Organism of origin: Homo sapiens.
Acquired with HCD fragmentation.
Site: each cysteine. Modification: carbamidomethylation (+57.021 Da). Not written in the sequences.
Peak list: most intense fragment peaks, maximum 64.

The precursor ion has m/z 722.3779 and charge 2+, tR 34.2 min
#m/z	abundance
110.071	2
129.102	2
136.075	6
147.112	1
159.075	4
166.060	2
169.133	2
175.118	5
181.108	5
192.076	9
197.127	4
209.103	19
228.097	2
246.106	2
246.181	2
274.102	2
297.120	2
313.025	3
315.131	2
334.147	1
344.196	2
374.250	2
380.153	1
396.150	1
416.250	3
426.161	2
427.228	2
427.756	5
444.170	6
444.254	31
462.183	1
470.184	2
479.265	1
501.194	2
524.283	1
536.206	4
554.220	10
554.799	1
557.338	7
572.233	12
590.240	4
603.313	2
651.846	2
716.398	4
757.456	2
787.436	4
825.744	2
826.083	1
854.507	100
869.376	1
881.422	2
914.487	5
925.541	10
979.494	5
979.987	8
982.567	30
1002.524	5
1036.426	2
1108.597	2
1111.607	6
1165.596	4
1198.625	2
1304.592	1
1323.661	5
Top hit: TGSSEGAPSLLPATR, 99%
Mods: none
Calculated monoisotopic mass: 1442.7365 Da
From protein: Brevican core protein (BCAN, Q96GW7)
Residues: 585-599
Species: Homo sapiens
Observed mass: 1442.741 Da
Identified fragments: b2 = 159.075; y1 = 175.118; b3-H2O = 228.097; b3 = 246.106; int. SEG = 274.102; b4-H2O = 315.131; y4-NH3 = 427.228; y8^2 = 427.756; b5-H2O = 444.170; y4 = 444.254; b5 = 462.183; b6-H2O = 501.194; y5 = 557.338; b7-H2O = 572.233; b7 = 590.240; y7 = 757.456; y8 = 854.507; y9 = 925.541; y10 = 982.567; y11 = 1111.607; y12 = 1198.625